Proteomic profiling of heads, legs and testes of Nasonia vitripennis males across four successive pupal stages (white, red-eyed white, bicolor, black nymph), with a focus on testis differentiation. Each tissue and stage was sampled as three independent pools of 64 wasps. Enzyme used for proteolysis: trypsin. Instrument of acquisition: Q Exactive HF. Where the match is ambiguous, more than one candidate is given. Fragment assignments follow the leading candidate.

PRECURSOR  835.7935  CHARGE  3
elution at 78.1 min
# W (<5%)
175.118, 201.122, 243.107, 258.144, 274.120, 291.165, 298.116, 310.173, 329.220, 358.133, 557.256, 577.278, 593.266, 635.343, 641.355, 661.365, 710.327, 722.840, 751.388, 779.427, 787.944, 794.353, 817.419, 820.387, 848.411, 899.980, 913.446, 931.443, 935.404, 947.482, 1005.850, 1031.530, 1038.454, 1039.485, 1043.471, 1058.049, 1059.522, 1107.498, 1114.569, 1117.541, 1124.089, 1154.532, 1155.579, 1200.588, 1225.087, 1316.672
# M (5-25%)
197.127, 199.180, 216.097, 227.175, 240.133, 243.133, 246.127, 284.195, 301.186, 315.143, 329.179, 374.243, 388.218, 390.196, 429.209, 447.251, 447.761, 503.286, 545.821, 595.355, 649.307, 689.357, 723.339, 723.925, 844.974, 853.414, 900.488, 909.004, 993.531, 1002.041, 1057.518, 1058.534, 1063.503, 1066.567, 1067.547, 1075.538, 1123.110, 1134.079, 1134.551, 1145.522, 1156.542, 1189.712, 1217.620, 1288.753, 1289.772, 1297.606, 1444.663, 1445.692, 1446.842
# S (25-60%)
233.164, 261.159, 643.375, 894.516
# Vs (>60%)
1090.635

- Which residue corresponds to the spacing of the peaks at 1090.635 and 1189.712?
  Subtraction gives 99.077, which matches the residue mass of valine (V) (99.068).

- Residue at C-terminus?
  That is lysine (K).

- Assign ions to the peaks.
  m/z 301.186: y3 +PGK
m/z 388.218: y4 +S
m/z 641.355: y7 +PGV
m/z 894.516: y9 +PR
m/z 447.761: y9^2
m/z 1090.635: y11 +PV
m/z 545.821: y11^2
m/z 1189.712: y12 +V
m/z 595.355: y12^2
m/z 1446.842: y15 +GTV
m/z 723.925: y15^2
m/z 787.944: y16^2 +Q
m/z 844.974: y17^2 +N
m/z 909.004: y18^2 +Q
m/z 1002.041: y19^2 +W
m/z 1066.567: y20^2 +E
m/z 1123.110: y21^2 +L
m/z 261.159: b2 +LF
m/z 374.243: b3 +L
m/z 503.286: b4 +E
m/z 689.357: b5 +W
m/z 817.419: b6 +Q
m/z 1059.522: b8 +NQ
m/z 1316.672: b11 +GTV
m/z 900.488: y18-17^2
m/z 993.531: y19-17^2
m/z 1058.049: y20-17^2
m/z 913.446: b7-18
m/z 233.164: a2
m/z 1031.530: a8
m/z 197.127: internal VP
m/z 201.122: internal TV
m/z 240.133: internal GTV-18
m/z 243.107: internal QN
m/z 243.133: internal LE
m/z 258.144: internal GTV
m/z 315.143: internal WQ
m/z 429.209: internal LEW

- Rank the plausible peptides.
  LFLEWQNQGTVVPVPRPGVSPGK, confident

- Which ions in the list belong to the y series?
  y3, y4, y7, y9, y11, y12, y15, y16, y17, y18, y19, y20 and y21.

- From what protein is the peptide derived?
  DRBM domain-containing protein (A0A7M7Q5W0), residues 373 to 395 (other genes whose proteins hold it: 4).